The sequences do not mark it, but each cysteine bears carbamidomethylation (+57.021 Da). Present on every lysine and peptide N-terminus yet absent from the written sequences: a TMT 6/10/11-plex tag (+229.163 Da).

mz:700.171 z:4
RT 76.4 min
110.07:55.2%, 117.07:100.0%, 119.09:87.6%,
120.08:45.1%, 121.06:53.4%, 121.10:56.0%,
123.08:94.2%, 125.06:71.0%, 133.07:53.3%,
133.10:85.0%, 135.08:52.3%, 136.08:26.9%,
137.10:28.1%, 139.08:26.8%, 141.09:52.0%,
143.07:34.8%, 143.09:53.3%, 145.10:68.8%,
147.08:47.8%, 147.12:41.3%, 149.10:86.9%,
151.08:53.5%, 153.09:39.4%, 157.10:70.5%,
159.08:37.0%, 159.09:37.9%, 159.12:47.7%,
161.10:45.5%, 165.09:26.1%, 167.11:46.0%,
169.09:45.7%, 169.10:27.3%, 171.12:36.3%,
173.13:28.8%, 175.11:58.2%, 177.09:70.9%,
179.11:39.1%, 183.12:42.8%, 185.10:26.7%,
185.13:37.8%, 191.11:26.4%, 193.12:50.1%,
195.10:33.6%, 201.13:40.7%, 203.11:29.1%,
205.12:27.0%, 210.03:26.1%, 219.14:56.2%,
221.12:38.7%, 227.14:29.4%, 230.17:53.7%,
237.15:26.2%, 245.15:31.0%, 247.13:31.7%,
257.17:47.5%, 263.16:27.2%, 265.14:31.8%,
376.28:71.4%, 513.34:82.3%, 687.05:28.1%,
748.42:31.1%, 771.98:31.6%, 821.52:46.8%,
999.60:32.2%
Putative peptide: LIEILSEKTGVIQDTWHK
Conf.: probable, 90%
Modified residues: only the fixed ones; Molecular formula: C120[13C]12H216N27[15N]3O35; Intensity explained: 15%; Cleavages seen: 5 of 17; Protein: Ribosome-binding protein 1 (Rrbp1, Q99PL5); Protein positions: 873-890; Precursor neutral mass: 2796.655 Da
Fragment annotation: 513.34 is y2; 376.28 is y1; 110.07 is immonium H; 230.17 is intact tag; 257.17 is y2++; 821.52 is b11++; 159.09 is immonium W; 999.60 is b14++; 771.98 is b10++

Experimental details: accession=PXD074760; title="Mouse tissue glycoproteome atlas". The sample derives from Mus musculus. This study builds a tissue-resolved N-glycoproteome and proteome atlas of adult male and female C57BL/6N mice across 19 tissues to find sex-linked glycosylation differences. For each tissue, digests from five male and five female mice plus a pooled reference were TMT11plex-labelled, then analysed as HILIC-enriched glycopeptide and unenriched peptide fractions. Sample conditions: strain: C57BL/6N; material: small intestine; extract: glycopeptide enriched (ZIC-HILIC); sex: 5 male and 5 female mice plus pooled reference in one TMT set. The protease used was trypsin. These are HCD spectra acquired on Orbitrap Exploris 240.